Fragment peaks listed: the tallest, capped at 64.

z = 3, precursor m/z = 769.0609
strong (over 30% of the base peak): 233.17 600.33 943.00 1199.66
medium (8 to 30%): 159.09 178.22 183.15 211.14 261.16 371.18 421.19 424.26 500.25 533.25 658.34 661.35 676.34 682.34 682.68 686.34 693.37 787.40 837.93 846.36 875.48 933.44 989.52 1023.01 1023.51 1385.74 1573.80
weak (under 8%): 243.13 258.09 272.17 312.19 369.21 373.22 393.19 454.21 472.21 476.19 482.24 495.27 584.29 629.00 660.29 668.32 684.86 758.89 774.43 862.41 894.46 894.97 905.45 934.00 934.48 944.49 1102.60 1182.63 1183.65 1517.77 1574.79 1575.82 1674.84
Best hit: FIC[+57.0215]PLTGMWPINTLKC[+57.0215]TPR (confident)
PTMs: carbamidomethylation on C3 and carbamidomethylation on C16 | Formula: C104H165N27O26S3 | Monoisotopic mass: 2304.1581 Da | Error: +1.2 ppm | Share of listed intensity explained: 83% | Precursor neutral mass: 2304.161 Da
Ions assigned:
1199.66 → y10
233.17 → a2
943.00 → y16²⁺
600.33 → y10²⁺
261.16 → b2
421.19 → b3
837.93 → y14²⁺
1385.74 → y11
371.18 → internal IC[+57.0215]P
989.52 → y8
693.37 → y11²⁺
787.40 → y13²⁺
1023.51 → y17²⁺ iso1
159.09 → immonium W
682.68 → y17³⁺ iso1
661.35 → y5
183.15 → internal PL-CO
1023.01 → y17²⁺
686.34 → internal PLTGMW
875.48 → y7
533.25 → y4
211.14 → internal PL
500.25 → internal PLTGM
1573.80 → y13
682.34 → y17³⁺
774.43 → y6
1674.84 → y14
312.19 → internal PLT
1102.60 → y9
1182.63 → y10-NH3
894.46 → y15²⁺
758.89 → y12²⁺
934.48 → y16-NH3²⁺
258.09 → internal C[+57.0215]P
684.86 → y11-NH3²⁺
272.17 → y2
629.00 → y16³⁺
934.00 → y16-H2O²⁺
476.19 → internal TGMW
393.19 → a3
369.21 → internal PLTG
373.22 → y3
495.27 → y8²⁺

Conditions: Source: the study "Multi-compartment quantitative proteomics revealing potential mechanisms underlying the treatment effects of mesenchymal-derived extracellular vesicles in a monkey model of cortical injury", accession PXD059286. The material is from Macaca mulatta. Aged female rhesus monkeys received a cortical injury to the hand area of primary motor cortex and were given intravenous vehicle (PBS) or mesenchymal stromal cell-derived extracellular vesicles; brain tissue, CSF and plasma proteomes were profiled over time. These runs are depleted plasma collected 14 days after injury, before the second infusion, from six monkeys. Experimental condition: material: depleted plasma; health: cortical injury of primary motor cortex; time: 14 days after injury (before second infusion). The protein sample was treated with trypsin for digestion. The instrument in this experiment was Orbitrap Fusion Lumos; ions were fragmented by HCD.